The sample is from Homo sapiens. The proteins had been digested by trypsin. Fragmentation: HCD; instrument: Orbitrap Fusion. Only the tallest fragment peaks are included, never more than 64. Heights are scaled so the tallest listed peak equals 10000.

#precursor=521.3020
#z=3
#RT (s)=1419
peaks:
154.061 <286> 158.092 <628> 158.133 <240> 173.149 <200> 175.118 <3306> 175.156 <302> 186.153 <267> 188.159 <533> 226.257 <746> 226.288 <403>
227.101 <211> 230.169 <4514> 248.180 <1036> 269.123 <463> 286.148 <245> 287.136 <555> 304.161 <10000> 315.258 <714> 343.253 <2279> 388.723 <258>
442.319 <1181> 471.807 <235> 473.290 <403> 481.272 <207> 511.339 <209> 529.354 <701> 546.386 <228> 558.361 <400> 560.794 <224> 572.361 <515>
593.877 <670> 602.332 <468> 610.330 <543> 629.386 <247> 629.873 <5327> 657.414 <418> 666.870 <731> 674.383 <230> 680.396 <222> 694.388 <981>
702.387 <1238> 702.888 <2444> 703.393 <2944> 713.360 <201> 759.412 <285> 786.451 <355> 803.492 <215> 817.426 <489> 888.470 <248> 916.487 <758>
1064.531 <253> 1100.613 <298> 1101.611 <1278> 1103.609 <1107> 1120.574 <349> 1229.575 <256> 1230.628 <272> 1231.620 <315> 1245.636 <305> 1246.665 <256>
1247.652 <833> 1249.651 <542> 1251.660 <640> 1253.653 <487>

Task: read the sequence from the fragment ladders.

For precursor m/z 521.3020 and charge 3+: neutral mass 1560.884 Da.

y series (read from the C-terminus; start 19.018, water plus a proton):
y1 175.118: +156.100 = R
y2 304.161: +129.043 = E
y ion 1120.574: +816.413 = a gap, left open
Last y -> MH+ (whole peptide): 441.32 = perhaps L/I + V, after taking off the terminal +229.16 (order unknown)

b ladder, read from the N-terminal end, beginning with a proton (1.007):
b1 343.253: +342.246 = L/I with the terminal +229.16
b2 442.319: +99.066 = V
b3 529.354: +87.035 = S
b4 657.414: +128.060 = Q
b5 786.451: +129.037 = E

The complement of y 304.161 lies 472.29 from b 786.451: perhaps D + K(+229.16) (order unknown)

Partial sequence: [+229.1629]-LVSQE[472.29 Da]ER. L stands for leucine or isoleucine, which have the same mass.

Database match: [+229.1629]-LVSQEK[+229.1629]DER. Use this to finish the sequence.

K[+229.1629]D weighs 472.285, for the gap of 472.29.
Peptide mass: 1560.888 Da (calculated).

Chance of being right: 99%
Peak annotations: y_1 (175.118), y_2 (304.161), y_4²⁺ (388.723), y_7 (1120.574), y_7²⁺ (560.794), y_8²⁺ (610.330), b_1 (343.253), b_2 (442.319), b_3 (529.354), b_4 (657.414), b_5 (786.451), b_6²⁺ (572.361), b_7²⁺ (629.873), b_8²⁺ (694.388), y_1-NH3 (158.092), y_2-H2O (286.148), y_2-NH3 (287.136), y_4-NH3 (759.412), y_5-NH3 (888.470), b_3-H2O (511.339), a_1 (315.258), internal K[+229.1629]D (473.290), internal EK[+229.1629]D (602.332), whole tag (230.169)